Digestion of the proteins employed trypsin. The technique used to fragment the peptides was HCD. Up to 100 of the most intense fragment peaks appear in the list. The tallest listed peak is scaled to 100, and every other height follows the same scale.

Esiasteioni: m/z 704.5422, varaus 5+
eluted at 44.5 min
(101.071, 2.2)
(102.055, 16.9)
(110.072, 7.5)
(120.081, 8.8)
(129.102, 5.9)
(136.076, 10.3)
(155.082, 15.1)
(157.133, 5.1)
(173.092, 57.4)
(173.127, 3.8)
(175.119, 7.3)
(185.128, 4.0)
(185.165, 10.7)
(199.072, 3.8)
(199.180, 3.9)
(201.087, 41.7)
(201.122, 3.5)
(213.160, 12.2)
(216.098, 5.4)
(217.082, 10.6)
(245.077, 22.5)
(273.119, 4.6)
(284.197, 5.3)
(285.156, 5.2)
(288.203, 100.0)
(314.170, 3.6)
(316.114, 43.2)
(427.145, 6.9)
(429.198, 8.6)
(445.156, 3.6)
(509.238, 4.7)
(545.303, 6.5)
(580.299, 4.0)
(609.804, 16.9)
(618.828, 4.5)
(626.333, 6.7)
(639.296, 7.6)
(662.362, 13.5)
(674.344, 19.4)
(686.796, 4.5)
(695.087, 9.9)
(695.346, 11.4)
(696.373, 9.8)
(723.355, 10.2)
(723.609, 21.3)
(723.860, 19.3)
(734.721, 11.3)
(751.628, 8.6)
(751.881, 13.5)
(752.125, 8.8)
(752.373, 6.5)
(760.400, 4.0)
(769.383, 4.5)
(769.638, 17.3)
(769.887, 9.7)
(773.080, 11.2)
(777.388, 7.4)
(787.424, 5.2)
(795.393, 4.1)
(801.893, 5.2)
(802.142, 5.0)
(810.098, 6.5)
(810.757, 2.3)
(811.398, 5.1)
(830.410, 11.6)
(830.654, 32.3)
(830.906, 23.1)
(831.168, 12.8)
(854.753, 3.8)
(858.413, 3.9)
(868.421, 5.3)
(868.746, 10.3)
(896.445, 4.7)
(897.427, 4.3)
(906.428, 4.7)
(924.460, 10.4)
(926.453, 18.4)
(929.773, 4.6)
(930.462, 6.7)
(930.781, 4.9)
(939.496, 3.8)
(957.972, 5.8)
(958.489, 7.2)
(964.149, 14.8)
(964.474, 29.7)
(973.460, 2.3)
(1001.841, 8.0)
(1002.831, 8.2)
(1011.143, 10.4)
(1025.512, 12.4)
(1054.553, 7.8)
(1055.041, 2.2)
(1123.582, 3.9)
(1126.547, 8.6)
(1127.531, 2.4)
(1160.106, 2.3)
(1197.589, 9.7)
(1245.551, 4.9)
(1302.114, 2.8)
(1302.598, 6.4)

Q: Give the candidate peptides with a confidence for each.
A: {"AEDEALLSEEDDPIDRRPWTQQHLEAADIR": 0.99}

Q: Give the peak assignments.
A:
- 101.071: Imm-Q
- 102.055: Imm-E
- 110.072: Imm-H
- 173.092: a(2)+
- 175.119: y(1)+
- 201.087: b(2)+
- 288.203: y(2)+
- 314.170: int. EAL
- 316.114: b(3)+
- 427.145: b(4)-H2O+
- 429.198: int. DEAL
- 445.156: b(4)+
- 545.303: y(5)+
- 626.333: y(15)+++
- 674.344: y(6)+
- 734.721: y(18)+++
- 787.424: y(7)+
- 811.398: y(20)+++
- 897.427: y(22)+++
- 926.453: y(23)+++
- 964.149: y(24)+++
- 1001.841: y(25)+++
- 1025.512: y(26)+++

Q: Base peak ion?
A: The annotation at m/z 288.203 is y(2)+, which stands for the last 2 residues (IR), charge 1+.

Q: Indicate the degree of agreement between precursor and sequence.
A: Calc. m/z 704.5415, error +1.0 ppm.

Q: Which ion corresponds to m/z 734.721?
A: The ion y(18)+++ accounts for m/z 734.721: the last 18 residues (PIDRRPWTQQHLEAADIR), charge 3+.

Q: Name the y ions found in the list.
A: y1, y2, y5, y6, y7, y15, y18, y20, y22, y23, y24, y25 and y26.